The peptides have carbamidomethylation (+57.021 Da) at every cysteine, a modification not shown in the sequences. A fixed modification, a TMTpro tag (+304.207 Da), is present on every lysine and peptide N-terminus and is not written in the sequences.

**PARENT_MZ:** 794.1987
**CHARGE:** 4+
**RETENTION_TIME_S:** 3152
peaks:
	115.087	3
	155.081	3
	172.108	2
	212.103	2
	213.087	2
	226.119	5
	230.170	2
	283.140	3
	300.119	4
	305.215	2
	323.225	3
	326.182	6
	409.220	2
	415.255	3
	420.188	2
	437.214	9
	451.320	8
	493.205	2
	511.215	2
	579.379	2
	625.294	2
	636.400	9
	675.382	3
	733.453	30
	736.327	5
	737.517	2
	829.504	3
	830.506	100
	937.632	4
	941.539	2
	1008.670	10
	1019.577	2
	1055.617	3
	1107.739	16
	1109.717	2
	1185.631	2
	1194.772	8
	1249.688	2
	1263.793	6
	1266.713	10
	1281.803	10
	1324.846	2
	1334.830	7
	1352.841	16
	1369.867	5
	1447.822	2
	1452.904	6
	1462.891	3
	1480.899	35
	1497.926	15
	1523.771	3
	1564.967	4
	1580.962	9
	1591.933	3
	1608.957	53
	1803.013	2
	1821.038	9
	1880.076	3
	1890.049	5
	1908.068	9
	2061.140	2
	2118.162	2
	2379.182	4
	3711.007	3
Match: KSLAVSSAQQPDSPGGPQPPGQK (confidence 99%)
Mods: only the fixed ones | Mass error: -0.2 ppm | Source protein: Intracellular hyaluronan-binding protein 4 (Habp4, A1L1K8) | Location: 96-118 | Order not shown by the fragments: S2-L3, P11-D12, P14-G16, P17-Q18
Assignments:
- 451.320: y1 +K
- 579.379: y2 +Q
- 636.400: y3 +G
- 733.453: y4 +P
- 830.506: y5 +P
- 1055.617: y7 +PQ
- 1266.713: y10 +PGG
- 737.517: b1 +K
- 937.632: b3 +SL
- 1008.670: b4 +A
- 1107.739: b5 +V
- 1194.772: b6 +S
- 1281.803: b7 +S
- 1352.841: b8 +A
- 1480.899: b9 +Q
- 1608.957: b10 +Q
- 1821.038: b12 +PD
- 1908.068: b13 +S
- 941.539: y6-NH3
- 1249.688: y10-NH3
- 1263.793: b7-H2O
- 1334.830: b8-H2O
- 1462.891: b9-H2O
- 1591.933: b10-NH3
- 1803.013: b12-H2O
- 1890.049: b13-H2O
- 1324.846: a8
- 1452.904: a9
- 1580.962: a10
- 1880.076: a13
- 155.081: internal-PG
- 212.103: internal-PGG
- 213.087: internal-PD
- 226.119: internal-QP
- 283.140: internal-GPQ
- 300.119: internal-PDS
- 437.214: internal-PGGPQ
- 511.215: internal-PDSPGG
- 305.215: tag ion

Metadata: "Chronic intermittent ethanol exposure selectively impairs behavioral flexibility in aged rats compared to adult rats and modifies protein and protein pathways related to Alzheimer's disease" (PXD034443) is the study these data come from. Taxonomy: Rattus norvegicus. Young adult (8 weeks) and aged (70 weeks) rats received ethanol or water by gavage every other day ten times, then were tested for spatial memory and behavioral flexibility. Hippocampal proteomes and phosphoproteomes were compared between ethanol- and water-treated rats within each age group using TMTpro multiplexing, with one plex per age group fractionated into many runs. Conditions of this sample: material: hippocampus; time: young adult (8 weeks old at start); tmt mix: ethanol gavage and water gavage rats; fraction: 12. enzyme=trypsin. Measurements were performed with Q Exactive HF as the instrument.